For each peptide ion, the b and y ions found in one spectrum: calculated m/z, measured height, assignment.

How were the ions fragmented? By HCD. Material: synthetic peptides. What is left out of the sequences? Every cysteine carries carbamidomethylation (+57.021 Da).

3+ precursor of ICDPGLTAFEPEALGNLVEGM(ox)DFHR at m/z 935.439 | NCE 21
175.119 3 y1
274.122 42 b2
389.149 64 b3
543.223 8 b5
656.307 33 b6
757.355 14 b7
778.330 6 y6
828.392 8 b8
850.907 22 y15^2+
907.373 6 y7
915.428 14 y16^2+
975.460 6 b9
988.962 25 y17^2+
1006.441 6 y8
1024.481 28 y18^2+
1075.005 56 y19^2+
1104.503 6 b10
1131.547 6 y20^2+
1160.057 8 y21^2+
1208.584 100 y22^2+
1266.097 56 y23^2+
1290.590 6 y11

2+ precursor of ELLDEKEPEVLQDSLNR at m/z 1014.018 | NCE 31
175.119 6 y1
243.134 20 b2
289.162 3 y2
356.218 3 b3
402.246 2 y3
471.245 8 b4
489.278 33 y4
585.809 4 y10^2+
600.288 6 b5
604.305 7 y5
714.378 5 y12^2+
728.383 5 b6
732.363 9 y6
769.883 3 b13^2+
778.899 5 y13^2+
836.413 3 y14^2+
845.448 15 y7
857.425 20 b7
892.955 3 y15^2+
944.516 9 y8
949.497 1 y16^2+
1073.559 4 y9
1170.611 100 y10
1299.654 29 y11
1427.749 10 y12
1538.758 2 b13
1556.792 4 y13
1671.818 4 y14

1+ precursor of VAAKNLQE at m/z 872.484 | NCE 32
171.113 18 b2
242.150 21 b3
276.119 15 y2
370.245 21 b4
484.288 100 b5
597.372 89 b6
631.341 34 y5
702.378 37 y6
725.430 26 b7
773.415 12 y7

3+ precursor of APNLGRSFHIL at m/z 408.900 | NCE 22
132.102 6 y1
169.097 11 b2
245.186 9 y2
415.238 9 y7^2+
471.780 14 y8^2+
490.757 37 b9^2+
528.801 89 y9^2+
529.313 46 y4
547.299 6 b10^2+
577.327 100 y10^2+

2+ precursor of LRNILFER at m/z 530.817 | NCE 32
175.119 100 y1
270.192 15 b2
304.162 7 y2
305.705 1 b5^2+
384.235 7 b3
451.230 18 y3
474.275 10 y7^2+
497.319 15 b4
564.314 33 y4
610.404 36 b5
677.398 18 y5
757.472 28 b6
791.441 61 y6
886.515 60 b7

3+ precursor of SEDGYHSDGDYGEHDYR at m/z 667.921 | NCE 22
175.119 2 y1
217.082 15 b2
295.638 17 y4^2+
332.109 6 b3
338.182 56 y2
360.159 3 y5^2+
388.670 6 y6^2+
453.209 6 y3
470.201 100 y7^2+
532.184 2 b10^2+
552.194 5 b5
556.226 13 y9^2+
590.268 8 y4
613.739 4 y10^2+
642.226 5 b12^2+
657.255 23 y11^2+
689.253 12 b6
706.747 4 b13^2+
719.311 3 y5
725.785 34 y12^2+
776.332 8 y6
807.316 6 y13^2+
832.790 81 b15^2+
835.827 12 y14^2+
891.312 4 b8
893.340 32 y15^2+
939.396 3 y7
1063.360 36 b10
1226.423 3 b11
1412.487 5 b13